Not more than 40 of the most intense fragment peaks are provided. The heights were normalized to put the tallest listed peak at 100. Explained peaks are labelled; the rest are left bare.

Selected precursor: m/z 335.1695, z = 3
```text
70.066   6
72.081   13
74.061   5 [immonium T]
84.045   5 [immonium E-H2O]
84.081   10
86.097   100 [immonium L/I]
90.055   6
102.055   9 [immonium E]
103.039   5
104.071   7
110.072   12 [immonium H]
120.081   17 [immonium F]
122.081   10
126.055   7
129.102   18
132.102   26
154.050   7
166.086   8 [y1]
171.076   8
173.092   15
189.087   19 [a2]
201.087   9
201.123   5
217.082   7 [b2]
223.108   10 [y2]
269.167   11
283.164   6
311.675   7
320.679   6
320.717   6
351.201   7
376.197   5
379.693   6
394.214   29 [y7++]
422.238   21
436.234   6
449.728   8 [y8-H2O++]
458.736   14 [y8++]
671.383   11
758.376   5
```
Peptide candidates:
1. SEGRITHGF (confidence 0.99)
Modifications: none
Elemental formula: C43H66N14O14
Monoisotopic mass: 1002.4883 Da
Matched intensity: 49%
Bonds covered: 4 of 8
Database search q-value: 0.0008
Source protein: CCR4-NOT transcription complex subunit 6-like (CNOT6L, Q96LI5)
Residues: 456-464
Taxon: Homo sapiens
Order not fixed by the main ion series: G3-H7

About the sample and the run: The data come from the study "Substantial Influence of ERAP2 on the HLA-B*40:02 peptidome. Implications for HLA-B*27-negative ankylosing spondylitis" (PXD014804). The sample analysed here came from Homo sapiens. Recorded for this sample: strain: HMy2.C1R transfected with HLA-B*40:02; material: B lymphoblastoid cells; extract: HLA class I-bound peptides (W6/32 immunoaffinity, acid elution). No protease step here; the peptides were measured undigested. Measured on Q Exactive (HCD).